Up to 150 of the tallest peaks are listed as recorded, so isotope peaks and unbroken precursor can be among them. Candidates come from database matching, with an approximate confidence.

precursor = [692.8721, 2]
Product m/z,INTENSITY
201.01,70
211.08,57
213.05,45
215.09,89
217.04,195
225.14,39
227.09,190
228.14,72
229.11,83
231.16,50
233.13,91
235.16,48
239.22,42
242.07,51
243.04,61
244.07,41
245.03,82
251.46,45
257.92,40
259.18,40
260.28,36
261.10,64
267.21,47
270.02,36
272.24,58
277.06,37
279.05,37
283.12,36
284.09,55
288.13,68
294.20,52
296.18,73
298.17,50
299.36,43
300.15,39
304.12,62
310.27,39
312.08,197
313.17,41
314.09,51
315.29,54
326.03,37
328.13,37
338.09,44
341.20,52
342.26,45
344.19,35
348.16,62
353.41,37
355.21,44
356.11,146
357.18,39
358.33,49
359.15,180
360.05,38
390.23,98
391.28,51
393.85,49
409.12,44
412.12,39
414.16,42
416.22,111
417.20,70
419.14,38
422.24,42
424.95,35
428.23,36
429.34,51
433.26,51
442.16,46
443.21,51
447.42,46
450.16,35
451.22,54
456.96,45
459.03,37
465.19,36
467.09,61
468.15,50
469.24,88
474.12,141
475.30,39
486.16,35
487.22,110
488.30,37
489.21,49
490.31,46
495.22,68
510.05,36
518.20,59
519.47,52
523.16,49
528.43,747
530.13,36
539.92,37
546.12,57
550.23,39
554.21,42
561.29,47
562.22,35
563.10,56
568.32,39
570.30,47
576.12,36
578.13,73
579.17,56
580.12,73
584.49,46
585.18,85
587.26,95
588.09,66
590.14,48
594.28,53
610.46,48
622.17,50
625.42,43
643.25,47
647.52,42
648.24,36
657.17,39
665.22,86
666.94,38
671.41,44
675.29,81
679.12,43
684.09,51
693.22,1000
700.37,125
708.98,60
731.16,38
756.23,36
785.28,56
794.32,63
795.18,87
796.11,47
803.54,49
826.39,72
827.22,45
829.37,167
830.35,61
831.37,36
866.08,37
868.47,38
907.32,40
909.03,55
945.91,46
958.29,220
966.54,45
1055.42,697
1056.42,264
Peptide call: DTLPEELIDAIR (prob. 99%)
Molecular formula: C60H101N15O22
Theoretical neutral mass: 1383.7246 Da
Precursor mass error: +3.7 ppm
Intensity explained: 29%
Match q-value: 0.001
Protein's organism: Bacillus subtilis
Order not fixed by the main ion series: D1-T2, I11-R12
Labelled peaks:
288.13: y2
359.15: y3
474.12: y4
587.26: y5
700.37: y6
829.37: y7
958.29: y8
1055.42: y9
528.43: y9++
217.04: b2
312.08: b3-H2O
409.12: b4-H2O
360.05: y3 iso1
475.30: y4 iso1
830.35: y7 iso1
1056.42: y9 iso1

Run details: Sample organism: Bacillus subtilis subsp. subtilis NCIB 3610 = ATCC 6051 = DSM 10. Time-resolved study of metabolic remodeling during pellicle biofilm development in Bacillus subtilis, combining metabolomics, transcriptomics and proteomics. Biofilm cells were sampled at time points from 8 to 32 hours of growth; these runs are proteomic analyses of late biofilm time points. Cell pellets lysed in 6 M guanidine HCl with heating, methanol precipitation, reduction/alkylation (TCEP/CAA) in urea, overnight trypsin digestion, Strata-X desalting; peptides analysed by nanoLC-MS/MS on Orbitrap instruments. Sample conditions: strain: NCIB 3610; material: pellicle biofilm cells; time: 28 h. The proteins had been digested by trypsin. Fragmentation was carried out by HCD. Fragment tolerance: 0.5 m/z.